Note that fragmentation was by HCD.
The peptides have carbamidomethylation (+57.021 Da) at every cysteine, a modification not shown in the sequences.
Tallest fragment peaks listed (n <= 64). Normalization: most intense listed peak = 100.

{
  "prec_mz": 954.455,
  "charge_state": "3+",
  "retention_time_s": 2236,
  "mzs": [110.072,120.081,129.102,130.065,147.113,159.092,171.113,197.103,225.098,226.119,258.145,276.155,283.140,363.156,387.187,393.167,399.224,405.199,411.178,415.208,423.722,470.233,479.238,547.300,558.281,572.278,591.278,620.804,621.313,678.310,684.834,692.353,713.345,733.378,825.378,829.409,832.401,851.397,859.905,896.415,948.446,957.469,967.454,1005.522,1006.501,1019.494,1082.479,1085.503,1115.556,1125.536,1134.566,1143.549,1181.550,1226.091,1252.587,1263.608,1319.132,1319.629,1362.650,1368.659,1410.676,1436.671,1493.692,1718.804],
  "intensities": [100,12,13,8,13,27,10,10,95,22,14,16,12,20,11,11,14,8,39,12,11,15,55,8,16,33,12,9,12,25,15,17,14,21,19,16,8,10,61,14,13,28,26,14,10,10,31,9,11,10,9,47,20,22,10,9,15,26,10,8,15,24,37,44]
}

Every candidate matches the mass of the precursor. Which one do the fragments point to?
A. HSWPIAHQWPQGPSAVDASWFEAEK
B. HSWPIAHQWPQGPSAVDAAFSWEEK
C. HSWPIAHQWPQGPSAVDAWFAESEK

Answer: B

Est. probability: 0.99
Identified fragments: 110.072 immonium H | 120.081 immonium F | 129.102 y(1)-H2O | 147.113 y(1) | 159.092 immonium W | 171.113 AV internal | 197.103 a(2) | 225.098 b(2) | 226.119 PQ internal | 258.145 y(2)-H2O | 276.155 y(2) | 283.140 PQG internal | 387.187 y(3)-H2O | 393.167 b(3)-H2O | 405.199 y(3) | 411.178 b(3) | 415.208 b(7)++ | 470.233 b(8)-H2O++ | 479.238 b(8)++ | 547.300 PIAHQ internal | 572.278 b(9)++ | 591.278 y(4) | 620.804 b(10)++ | 621.313 b(5) | 678.310 y(5) | 684.834 b(11)++ | 692.353 b(6) | 713.345 b(12)++ | 733.378 PIAHQW internal | 825.378 y(6) | 829.409 b(7) | 851.397 y(16)-NH3++ | 859.905 y(16)++ | 896.415 y(7) | 948.446 precursor-H2O+++ | 957.469 b(8) | 967.454 y(8) | 1082.479 y(9) | 1085.503 y(19)++ | 1115.556 a(9) | 1125.536 b(9)-H2O | 1143.549 b(9) | 1181.550 y(10) | 1226.091 y(22)++ | 1252.587 y(11) | 1319.132 y(23)++ | 1319.629 y(23)++ iso1 | 1362.650 y(24)++ | 1368.659 b(11) | 1436.671 y(13) | 1493.692 y(14) | 1718.804 y(16)